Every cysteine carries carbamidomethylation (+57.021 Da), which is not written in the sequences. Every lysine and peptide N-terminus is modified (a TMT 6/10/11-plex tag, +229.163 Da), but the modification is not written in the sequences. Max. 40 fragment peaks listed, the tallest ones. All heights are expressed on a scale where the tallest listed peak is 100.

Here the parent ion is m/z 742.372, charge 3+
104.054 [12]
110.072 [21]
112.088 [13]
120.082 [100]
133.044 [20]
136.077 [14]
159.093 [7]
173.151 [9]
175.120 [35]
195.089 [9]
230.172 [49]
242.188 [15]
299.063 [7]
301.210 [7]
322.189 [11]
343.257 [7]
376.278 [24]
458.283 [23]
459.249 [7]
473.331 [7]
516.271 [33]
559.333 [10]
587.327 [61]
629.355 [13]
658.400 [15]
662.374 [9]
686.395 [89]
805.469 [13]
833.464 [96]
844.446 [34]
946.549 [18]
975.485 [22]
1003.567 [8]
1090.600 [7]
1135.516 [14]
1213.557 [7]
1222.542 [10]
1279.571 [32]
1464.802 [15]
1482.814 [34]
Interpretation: IDEVFIGSCMTNIGHFR [near certain, 99%]
Mods: only the fixed ones
Molecular formula: C95[13C]4H154N25[15N]O28S2
Theoretical neutral mass: 2224.0972 Da
Intensity explained: 84%
Bonds covered: 15 of 16
From protein: Aconitate hydratase B (acnB, Q0K3Q9)
Protein's organism: Cupriavidus necator
Order taken from the database: T11-N12
Peak labels: Imm-M at 104.054, Imm-H at 110.072, Imm-R-NH3 at 112.088, Imm-F at 120.082, Imm-C(cam) at 133.044, y1 at 175.120, int(GH) at 195.089, cleaved tag at 230.172, y2 at 322.189, b1 at 343.257, b2 at 458.283, y3 at 459.249, y4 at 516.271, a3 at 559.333, b3 at 587.327, y5 at 629.355, a4 at 658.400, b4 at 686.395, a5 at 805.469, b5 at 833.464, y7 at 844.446, b6 at 946.549, y8 at 975.485, b7 at 1003.567, b8 at 1090.600, y9 at 1135.516, y10 at 1222.542, y11 at 1279.571

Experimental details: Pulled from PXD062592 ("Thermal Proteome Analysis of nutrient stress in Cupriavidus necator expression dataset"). This one is from Cupriavidus necator H16. Conditions of this sample: strain: H16; material: cells. Digestion enzyme: trypsin. Mass spectrometer used: Q Exactive. Fragments with a clear isotope pattern were recalculated as singly charged ions.